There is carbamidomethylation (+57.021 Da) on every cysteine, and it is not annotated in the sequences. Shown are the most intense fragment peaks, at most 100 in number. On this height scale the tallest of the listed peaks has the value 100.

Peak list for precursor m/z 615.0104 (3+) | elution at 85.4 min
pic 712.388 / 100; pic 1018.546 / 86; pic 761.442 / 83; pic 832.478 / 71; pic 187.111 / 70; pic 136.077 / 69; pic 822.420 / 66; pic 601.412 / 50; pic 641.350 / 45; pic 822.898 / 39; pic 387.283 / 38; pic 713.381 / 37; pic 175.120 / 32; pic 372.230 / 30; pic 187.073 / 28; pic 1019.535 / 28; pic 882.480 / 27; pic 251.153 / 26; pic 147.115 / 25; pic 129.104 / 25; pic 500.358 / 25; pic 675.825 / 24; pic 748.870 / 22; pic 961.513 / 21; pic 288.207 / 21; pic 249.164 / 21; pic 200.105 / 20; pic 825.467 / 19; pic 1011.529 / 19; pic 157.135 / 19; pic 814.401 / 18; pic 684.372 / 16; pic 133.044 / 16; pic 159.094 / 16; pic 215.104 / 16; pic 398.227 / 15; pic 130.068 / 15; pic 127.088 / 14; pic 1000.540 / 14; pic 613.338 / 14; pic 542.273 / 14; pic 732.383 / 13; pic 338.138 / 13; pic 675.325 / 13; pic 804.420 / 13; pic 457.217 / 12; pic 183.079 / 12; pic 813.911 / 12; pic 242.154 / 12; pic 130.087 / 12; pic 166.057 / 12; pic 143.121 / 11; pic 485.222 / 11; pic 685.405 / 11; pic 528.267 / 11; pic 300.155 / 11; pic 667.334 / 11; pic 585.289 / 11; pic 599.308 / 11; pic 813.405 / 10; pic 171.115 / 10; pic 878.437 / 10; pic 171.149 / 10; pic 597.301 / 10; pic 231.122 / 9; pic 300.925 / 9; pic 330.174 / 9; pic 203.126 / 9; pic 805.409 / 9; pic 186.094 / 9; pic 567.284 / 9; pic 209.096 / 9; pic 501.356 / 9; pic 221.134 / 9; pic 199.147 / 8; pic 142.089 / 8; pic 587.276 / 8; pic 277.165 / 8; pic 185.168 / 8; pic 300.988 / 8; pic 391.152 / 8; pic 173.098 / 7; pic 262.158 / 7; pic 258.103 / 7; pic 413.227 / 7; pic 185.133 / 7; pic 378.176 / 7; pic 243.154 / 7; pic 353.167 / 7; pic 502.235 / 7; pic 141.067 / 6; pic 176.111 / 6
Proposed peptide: IHFSGVALGEACTIVLR - 99%
PTMs: only the fixed ones
Formula: C82H135N23O23S
Theoretical neutral mass: 1841.9822 Da
Share of listed intensity explained: 38%
Bonds covered: 13 of 16
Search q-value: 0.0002
Protein's organism: Homo sapiens
Specificity: one end was not made by the enzyme
Order not fixed by the main ion series: I1-H2, S4-G5, I14-V15
Peak assignments: y(1) +R 175.120, y(2) +L 288.207, y(4) +IV 500.358, y(5) +T 601.412, y(6) +C 761.442, y(7) +A 832.478, y(8) +E 961.513, y(9) +G 1018.546, b(2) +IH 251.153, b(3) +F 398.227, b(5) +SG 542.273, b(6) +V 641.350, b(7) +A 712.388, b(8) +L 825.467, b(8)++ 413.227, b(9) +G 882.480, b(10) +E 1011.529, y(9)-H2O 1000.540, int. ALG 242.154, Imm-C(cam) 133.044

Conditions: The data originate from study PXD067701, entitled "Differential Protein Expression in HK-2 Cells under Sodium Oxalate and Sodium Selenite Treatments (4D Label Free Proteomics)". The sample was obtained from Homo sapiens. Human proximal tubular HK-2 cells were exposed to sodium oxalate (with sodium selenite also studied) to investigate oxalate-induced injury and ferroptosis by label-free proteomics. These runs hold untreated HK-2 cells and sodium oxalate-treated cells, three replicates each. Sample conditions: strain: HK-2; material: cells. The digestion used trypsin. Which instrument and fragmentation? Q Exactive and HCD.